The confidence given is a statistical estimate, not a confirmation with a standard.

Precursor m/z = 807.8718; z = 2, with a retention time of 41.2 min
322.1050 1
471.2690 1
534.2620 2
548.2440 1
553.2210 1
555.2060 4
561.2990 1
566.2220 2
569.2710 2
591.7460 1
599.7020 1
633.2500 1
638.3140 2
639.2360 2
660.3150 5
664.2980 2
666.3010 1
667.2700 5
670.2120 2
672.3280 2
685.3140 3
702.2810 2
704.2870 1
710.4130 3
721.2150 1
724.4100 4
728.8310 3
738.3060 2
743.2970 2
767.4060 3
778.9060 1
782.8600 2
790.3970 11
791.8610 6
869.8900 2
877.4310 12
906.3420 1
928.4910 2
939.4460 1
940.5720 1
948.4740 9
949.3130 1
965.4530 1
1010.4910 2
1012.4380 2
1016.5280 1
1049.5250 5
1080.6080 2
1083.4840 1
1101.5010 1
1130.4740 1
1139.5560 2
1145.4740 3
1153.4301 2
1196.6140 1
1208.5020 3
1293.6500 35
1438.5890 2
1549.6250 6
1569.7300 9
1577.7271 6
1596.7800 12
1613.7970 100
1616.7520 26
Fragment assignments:
322.1050	b3
566.2220	b5
638.3140	y13-18^2
667.2700	b6
728.8310	y14^2
738.3060	b7
790.3970	y8
877.4310	y9
948.4740	y10
1049.5250	y11
1293.6500	y13
Assignment: SAM(diox)PFTASPASSTTAR
Chance of being right: 40%
Observed mass: 1613.729 Da

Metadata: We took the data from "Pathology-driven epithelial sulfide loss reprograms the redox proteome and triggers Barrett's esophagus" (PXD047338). Derived from Homo sapiens. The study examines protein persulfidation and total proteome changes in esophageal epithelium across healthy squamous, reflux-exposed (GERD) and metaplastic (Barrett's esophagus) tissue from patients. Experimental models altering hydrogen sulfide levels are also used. Conditions of this sample: material: esophageal biopsy. Enzyme: trypsin. Tandem mass spectra were obtained on timsTOF Pro 2.